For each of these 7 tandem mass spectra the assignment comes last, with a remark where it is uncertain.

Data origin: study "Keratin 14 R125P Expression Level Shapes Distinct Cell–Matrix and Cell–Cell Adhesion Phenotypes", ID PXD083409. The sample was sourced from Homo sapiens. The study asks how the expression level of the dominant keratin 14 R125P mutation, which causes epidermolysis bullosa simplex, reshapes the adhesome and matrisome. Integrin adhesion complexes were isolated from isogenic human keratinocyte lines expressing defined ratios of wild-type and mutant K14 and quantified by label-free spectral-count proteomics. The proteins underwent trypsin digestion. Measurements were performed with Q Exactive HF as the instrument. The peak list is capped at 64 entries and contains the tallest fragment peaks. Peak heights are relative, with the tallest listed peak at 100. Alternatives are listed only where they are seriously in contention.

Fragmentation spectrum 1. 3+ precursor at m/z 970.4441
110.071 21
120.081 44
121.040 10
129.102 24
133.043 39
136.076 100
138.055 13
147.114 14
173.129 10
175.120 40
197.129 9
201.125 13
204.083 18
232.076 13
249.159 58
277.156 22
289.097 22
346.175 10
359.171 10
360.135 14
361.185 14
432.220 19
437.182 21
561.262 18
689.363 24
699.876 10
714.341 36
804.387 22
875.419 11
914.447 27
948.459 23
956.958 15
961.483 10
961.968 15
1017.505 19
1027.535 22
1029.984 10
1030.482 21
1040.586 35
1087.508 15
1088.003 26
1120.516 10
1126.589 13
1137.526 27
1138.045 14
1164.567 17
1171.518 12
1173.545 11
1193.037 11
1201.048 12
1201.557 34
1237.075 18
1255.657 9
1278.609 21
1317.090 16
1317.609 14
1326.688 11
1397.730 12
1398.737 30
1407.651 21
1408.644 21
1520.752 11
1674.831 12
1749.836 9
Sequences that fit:
  YLC[+57.0215]AGAVDFYNN[+0.9840]LENFNVDKEAGER, probability 50%
  YLC[+57.0215]AGAVDFYN[+0.9840]NLENFNVDKEAGER, probability 45%
The site of the modification is ambiguous.
Protein's organism: Homo sapiens
What each peak is under the best match:
120.081 → Imm-F
133.043 → Imm-C(cam)
136.076 → Imm-Y
175.120 → y(1)
204.083 → internal C[+57.0215]A-CO
232.076 → internal C[+57.0215]A
249.159 → a(2)
277.156 → b(2)
289.097 → internal C[+57.0215]AG
360.135 → internal C[+57.0215]AGA
361.185 → y(3)
432.220 → y(4)
437.182 → b(3)
561.262 → y(5)
689.363 → y(6)
804.387 → y(7)
875.419 → y(15)²⁺
956.958 → y(16)²⁺
1017.505 → y(9)
1030.482 → y(17)²⁺
1088.003 → y(18)²⁺
1137.526 → y(19)²⁺
1164.567 → y(10)
1193.037 → y(21)-NH3²⁺
1201.557 → y(21)²⁺
1237.075 → y(22)²⁺
1278.609 → y(11)
1317.090 → y(23)²⁺
1407.651 → y(12)
1408.644 → y(12) M+1
1520.752 → y(13)
1749.836 → y(15)

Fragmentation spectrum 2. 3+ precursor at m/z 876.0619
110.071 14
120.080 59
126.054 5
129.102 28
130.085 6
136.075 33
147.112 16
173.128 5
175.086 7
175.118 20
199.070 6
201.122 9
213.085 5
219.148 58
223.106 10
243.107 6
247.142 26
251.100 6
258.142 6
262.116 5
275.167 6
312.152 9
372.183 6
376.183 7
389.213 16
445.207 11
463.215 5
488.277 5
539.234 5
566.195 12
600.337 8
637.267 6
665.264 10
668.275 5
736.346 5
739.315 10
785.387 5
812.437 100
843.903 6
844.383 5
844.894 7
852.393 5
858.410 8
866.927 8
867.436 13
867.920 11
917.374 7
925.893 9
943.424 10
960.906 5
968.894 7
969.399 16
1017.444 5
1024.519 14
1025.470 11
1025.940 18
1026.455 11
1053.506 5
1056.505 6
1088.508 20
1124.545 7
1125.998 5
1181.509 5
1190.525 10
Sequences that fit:
  FVESILSNN[+0.9840]TTDDHC[+57.0215]QEFVNQK, probability 30%
  FVESILSN[+0.9840]NTTDDHC[+57.0215]QEFVNQK, probability 30%
  FVESILSNNTTDDHC[+57.0215]Q[+0.9840]EFVNQK, probability 25%
The site of the modification is ambiguous.
Protein's organism: Homo sapiens
What each peak is under the best match:
110.071 → Imm-H
120.080 → Imm-F
129.102 → y(1)-H2O
130.085 → y(1)-NH3
147.112 → y(1)
173.128 → internal SI-CO
201.122 → internal SI
219.148 → a(2)
243.107 → internal NQ
247.142 → b(2)
258.142 → y(2)-NH3
275.167 → y(2)
372.183 → y(3)-NH3
376.183 → b(3)
389.213 → y(3)
445.207 → b(4)-H2O
463.215 → b(4)
488.277 → y(4)
917.374 → y(15)-NH3²⁺
925.893 → y(15)²⁺
960.906 → y(16)-NH3²⁺
969.399 → y(16)²⁺
1017.444 → y(17)-NH3²⁺
1025.940 → y(17)²⁺
1088.508 → b(10)-H2O
1125.998 → y(19)²⁺
1181.509 → y(20)-H2O²⁺
1190.525 → y(20)²⁺

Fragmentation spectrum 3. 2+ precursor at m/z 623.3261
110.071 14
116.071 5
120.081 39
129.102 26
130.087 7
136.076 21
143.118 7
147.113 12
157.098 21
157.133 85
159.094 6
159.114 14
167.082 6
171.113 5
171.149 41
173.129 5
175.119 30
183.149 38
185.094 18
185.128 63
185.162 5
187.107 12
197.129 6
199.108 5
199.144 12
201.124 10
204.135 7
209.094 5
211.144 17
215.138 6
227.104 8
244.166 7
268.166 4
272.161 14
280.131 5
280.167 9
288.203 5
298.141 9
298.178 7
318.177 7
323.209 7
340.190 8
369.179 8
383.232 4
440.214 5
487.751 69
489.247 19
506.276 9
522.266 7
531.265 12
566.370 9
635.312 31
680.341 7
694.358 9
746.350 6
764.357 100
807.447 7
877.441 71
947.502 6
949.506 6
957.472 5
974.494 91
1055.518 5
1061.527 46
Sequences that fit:
  ALSPLEEW[+31.9898]LR, probability 90%
Mods: dioxidation on W8 | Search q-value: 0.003 | Protein's organism: Homo sapiens | Order not shown by the fragments: A1-L2
What each peak is:
157.098 → internal SP-CO
157.133 → a(2)
159.094 → Imm-W
167.082 → internal SP-H2O
173.129 → internal LS-CO
175.119 → y(1)
183.149 → internal PL-CO
185.094 → internal SP
185.128 → b(2)
201.124 → internal LS
211.144 → internal PL
244.166 → a(3)
272.161 → b(3)
280.167 → internal LSP-H2O
288.203 → y(2)
298.178 → internal LSP
340.190 → internal PLE
487.751 → y(7)²⁺
489.247 → y(3)-NH3
506.276 → y(3)
522.266 → y(8)-H2O²⁺
531.265 → y(8)²⁺
635.312 → y(4)
746.350 → y(5)-H2O
764.357 → y(5)
877.441 → y(6)
957.472 → y(7)-NH3
974.494 → y(7)
1061.527 → y(8)

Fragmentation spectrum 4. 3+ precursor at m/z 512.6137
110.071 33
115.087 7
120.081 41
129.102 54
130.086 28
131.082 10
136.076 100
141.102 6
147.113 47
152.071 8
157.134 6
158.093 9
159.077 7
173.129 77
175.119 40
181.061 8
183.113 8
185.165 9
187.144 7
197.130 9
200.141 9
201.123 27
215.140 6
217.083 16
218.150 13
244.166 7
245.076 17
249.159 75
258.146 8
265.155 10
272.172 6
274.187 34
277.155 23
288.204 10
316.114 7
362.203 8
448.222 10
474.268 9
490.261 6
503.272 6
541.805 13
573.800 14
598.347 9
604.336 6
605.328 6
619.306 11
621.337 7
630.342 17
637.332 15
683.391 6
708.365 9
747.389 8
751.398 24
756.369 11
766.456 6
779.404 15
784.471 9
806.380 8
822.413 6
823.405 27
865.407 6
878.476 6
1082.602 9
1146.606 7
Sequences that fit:
  IYISGM[+15.9949]APRP[+15.9949]SLAK, probability 20%
  IYISGM[+15.9949]AP[+15.9949]RPSLAK, probability 20%
The site of the modification is ambiguous.
What each peak is under the best match:
129.102 → y(1)-H2O
130.086 → y(1)-NH3
136.076 → Imm-Y
147.113 → y(1)
200.141 → y(2)-H2O
201.123 → y(2)-NH3
218.150 → y(2)
249.159 → a(2)
258.146 → internal ISG
277.155 → b(2)
503.272 → b(9)²⁺
541.805 → y(11)-CH4SO²⁺
573.800 → y(11)²⁺
598.347 → y(12)-CH4SO²⁺
621.337 → y(12)-H2O²⁺
630.342 → y(12)²⁺
766.456 → y(7)-H2O
784.471 → y(7)
1082.602 → y(11)-CH4SO
1146.606 → y(11)

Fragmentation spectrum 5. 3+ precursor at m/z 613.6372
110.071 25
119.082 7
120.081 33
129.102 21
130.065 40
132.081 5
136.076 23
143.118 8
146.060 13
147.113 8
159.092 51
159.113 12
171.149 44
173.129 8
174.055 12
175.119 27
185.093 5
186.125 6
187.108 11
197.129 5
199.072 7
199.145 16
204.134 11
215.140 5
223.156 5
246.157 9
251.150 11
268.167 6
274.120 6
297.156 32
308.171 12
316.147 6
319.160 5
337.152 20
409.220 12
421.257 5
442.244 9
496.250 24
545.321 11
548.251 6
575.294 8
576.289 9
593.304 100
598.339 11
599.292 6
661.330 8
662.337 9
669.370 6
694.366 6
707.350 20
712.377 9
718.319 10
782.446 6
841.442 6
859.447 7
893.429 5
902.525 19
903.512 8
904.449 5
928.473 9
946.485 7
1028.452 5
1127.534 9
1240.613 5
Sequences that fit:
  TW[+3.9949]GLHLFSWNPSYAR, probability 85%
Mods: oxidation to kynurenine on W2 | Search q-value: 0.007 | Protein's organism: Homo sapiens | Order not shown by the fragments: T1-H5
What each peak is:
110.071 → Imm-H
120.081 → Imm-F
136.076 → Imm-Y
159.092 → Imm-W
175.119 → y(1)
185.093 → internal PS
223.156 → internal LH-CO
246.157 → y(2)
251.150 → internal LH
274.120 → b(2)-H2O
297.156 → y(5)²⁺
308.171 → internal GLH
409.220 → y(3)
421.257 → internal GLHL
496.250 → y(4)
575.294 → y(5)-H2O
593.304 → y(5)
599.292 → b(5)
694.366 → b(6)-H2O
707.350 → y(6)
712.377 → b(6)
841.442 → b(7)-H2O
859.447 → b(7)
893.429 → y(7)
928.473 → b(8)-H2O
946.485 → b(8)
1127.534 → y(9)
1240.613 → y(10)

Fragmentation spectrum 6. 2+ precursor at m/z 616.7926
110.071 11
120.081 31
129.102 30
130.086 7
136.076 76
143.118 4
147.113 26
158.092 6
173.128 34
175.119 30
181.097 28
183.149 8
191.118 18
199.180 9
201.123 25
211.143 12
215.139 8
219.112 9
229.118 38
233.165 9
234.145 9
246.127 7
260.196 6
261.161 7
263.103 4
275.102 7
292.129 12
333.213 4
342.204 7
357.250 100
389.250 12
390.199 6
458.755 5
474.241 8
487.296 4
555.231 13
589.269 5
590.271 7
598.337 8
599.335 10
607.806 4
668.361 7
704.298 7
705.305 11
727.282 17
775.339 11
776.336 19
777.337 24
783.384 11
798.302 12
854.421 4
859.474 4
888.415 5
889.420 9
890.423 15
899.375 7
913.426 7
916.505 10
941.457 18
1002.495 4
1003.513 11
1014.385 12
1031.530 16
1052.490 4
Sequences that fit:
  YQSAN[+0.9840]SFTVSK, probability 99%
Mods: deamidation on N5 | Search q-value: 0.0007 | Protein's organism: Homo sapiens | Order not shown by the fragments: Y1-Q2, S6-T8
What each peak is:
120.081 → Imm-F
129.102 → y(1)-H2O
130.086 → y(1)-NH3
136.076 → Imm-Y
147.113 → y(1)
234.145 → y(2)
275.102 → b(2)-NH3
292.129 → b(2)
333.213 → y(3)
668.361 → y(6)
783.384 → y(7)
854.421 → y(8)
941.457 → y(9)
1052.490 → y(10)-NH3

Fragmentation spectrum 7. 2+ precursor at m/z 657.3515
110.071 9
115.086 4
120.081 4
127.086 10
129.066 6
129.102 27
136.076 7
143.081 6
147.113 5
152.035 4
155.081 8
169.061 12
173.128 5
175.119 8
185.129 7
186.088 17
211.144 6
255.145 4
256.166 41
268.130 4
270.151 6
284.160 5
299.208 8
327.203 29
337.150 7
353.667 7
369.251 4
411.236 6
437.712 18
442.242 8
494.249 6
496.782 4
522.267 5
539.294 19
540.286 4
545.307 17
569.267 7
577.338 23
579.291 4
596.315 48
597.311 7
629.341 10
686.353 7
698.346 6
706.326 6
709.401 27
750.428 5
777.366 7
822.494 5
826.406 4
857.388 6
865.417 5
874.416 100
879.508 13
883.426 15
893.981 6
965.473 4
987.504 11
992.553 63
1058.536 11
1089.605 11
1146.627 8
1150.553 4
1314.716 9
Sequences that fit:
  AALALPAHSYSGR, probability 99%
Mods: none | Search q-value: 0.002 | Protein's organism: Homo sapiens | Peptide ends: one end was not made by the enzyme | Order not shown by the fragments: S9-G12
What each peak is:
110.071 → Imm-H
115.086 → a(2)
136.076 → Imm-Y
143.081 → b(2)
175.119 → y(1)
256.166 → b(3)
299.208 → a(4)
327.203 → b(4)
353.667 → y(6)²⁺
369.251 → internal ALAL
437.712 → y(8)²⁺
494.249 → y(9)²⁺
569.267 → y(5)
706.326 → y(6)
777.366 → y(7)
857.388 → y(8)-NH3
874.416 → y(8)
987.504 → y(9)
1058.536 → y(10)